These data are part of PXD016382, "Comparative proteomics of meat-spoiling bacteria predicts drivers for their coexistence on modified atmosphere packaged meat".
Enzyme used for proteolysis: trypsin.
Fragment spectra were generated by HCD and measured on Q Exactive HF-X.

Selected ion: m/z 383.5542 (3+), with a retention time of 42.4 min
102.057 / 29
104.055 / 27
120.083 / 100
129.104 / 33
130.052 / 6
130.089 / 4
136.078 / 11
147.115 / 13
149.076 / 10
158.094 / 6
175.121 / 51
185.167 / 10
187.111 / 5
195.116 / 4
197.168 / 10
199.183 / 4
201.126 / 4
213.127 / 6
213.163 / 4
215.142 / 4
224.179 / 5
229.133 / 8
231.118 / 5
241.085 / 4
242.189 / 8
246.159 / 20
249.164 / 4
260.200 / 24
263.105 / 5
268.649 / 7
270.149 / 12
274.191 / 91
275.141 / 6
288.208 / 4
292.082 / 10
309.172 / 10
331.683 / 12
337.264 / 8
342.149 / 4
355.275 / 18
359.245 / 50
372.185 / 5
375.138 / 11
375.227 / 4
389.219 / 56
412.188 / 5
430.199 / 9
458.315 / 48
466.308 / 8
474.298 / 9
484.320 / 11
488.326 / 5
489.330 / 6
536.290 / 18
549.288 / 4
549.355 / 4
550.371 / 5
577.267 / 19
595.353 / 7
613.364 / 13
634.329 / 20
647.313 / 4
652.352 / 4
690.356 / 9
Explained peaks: 175.121 (y1 +R); 274.191 (y2 +V); 389.219 (y3 +D); 195.116 (y3++); 536.290 (y4 +F); 268.649 (y4++); 242.189 (b2 +KL); 355.275 (b3 +I); 484.320 (b4 +E); 613.364 (b5 +E); 158.094 (y1-NH3); 224.179 (b2-H2O); 337.264 (b3-H2O); 466.308 (b4-H2O); 595.353 (b5-H2O); 263.105 (int(FD)); 372.185 (int(IEE)); 102.057 (immonium E); 120.083 (immonium F)
Leading candidate: KLIEEFDVR
Estimated confidence: 99%
Modified residues: none; Error: +14.8 ppm; Bonds covered: 7 of 8; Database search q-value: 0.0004; Neutral mass: 1147.641 Da; Residues the ladder does not order: K1-L2
Likely co-fragmented peptide: ADKDFIVIAR, 3+, precursor 383.23. Ions: 246.159 (y2); 359.245 (y3); 430.199 (b4); 458.315 (y4); 577.267 (b5); 690.356 (b6)